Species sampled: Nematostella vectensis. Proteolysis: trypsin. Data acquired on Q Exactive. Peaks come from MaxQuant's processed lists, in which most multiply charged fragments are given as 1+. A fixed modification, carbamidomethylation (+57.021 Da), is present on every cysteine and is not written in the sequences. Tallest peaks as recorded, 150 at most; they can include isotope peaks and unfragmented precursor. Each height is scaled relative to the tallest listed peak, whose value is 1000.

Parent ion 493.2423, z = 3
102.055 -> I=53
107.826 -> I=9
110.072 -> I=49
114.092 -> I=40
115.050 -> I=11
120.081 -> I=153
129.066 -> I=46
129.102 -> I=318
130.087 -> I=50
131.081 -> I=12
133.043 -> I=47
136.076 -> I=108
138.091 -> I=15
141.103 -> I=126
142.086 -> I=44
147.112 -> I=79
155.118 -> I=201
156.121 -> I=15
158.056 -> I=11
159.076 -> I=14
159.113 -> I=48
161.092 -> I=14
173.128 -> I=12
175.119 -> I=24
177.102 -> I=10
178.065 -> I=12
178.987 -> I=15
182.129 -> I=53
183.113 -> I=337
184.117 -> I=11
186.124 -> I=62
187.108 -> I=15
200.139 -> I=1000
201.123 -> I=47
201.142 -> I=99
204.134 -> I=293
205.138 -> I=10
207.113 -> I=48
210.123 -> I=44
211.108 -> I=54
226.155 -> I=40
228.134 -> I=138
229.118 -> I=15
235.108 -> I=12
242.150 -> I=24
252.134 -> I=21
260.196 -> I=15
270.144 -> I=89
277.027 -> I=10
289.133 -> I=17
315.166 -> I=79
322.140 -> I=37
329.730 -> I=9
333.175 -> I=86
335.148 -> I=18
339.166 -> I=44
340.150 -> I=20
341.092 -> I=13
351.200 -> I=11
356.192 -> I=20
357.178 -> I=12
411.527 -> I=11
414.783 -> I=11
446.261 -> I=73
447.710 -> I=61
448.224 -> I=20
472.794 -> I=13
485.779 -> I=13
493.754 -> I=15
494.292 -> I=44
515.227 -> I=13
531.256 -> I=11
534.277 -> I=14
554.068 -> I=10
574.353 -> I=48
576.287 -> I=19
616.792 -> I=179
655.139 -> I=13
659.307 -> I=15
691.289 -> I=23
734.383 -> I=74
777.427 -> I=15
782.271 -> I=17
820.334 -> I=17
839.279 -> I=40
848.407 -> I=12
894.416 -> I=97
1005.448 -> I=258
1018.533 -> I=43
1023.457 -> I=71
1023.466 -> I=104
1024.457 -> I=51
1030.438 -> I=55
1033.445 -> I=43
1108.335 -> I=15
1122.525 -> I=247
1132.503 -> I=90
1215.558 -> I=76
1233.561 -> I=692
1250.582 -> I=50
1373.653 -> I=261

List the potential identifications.
NIQVECCKLEGK
Certainty: very strong

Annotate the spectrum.
y1+ +K = 147.112; y2+ +G = 204.134; y3+ +E = 333.175; y4+ +L = 446.261; y5+ +K = 574.353; y6+ +C = 734.383; y7+ +C = 894.416; y7++ = 447.710; y8+ +E = 1023.457; y9+ +V = 1122.525; y10+ +Q = 1250.582; b2+ +NI = 228.134; b3+ +Q = 356.192; y1-H2O+ = 129.102; y1-NH3+ = 130.087; y2-H2O+ = 186.124; y2-NH3+ = 187.108; y3-H2O+ = 315.166; y8-H2O+ = 1005.448; y10-NH3+ = 1233.561; y10-H2O++ = 616.792; b2-H2O+ = 210.123; b2-NH3+ = 211.108; b3-NH3+ = 339.166; a2+ = 200.139; internal VE-CO = 201.123; internal VE = 229.118; internal IQ = 242.150; internal CK = 289.133; internal QVE = 357.178; internal CKLE = 531.256; E immonium = 102.055; C(cam) immonium = 133.043; a2+ isotope = 201.142; y2+ isotope = 205.138; y8+ isotope = 1024.457

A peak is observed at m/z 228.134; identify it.
The signal at m/z 228.134 is annotated b2+: the first 2 residues (NI), charge 1+.

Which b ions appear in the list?
b2 and b3.

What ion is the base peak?
That's a2+ at m/z 200.139, in other words the first 2 residues (NI), charge 1+, minus CO.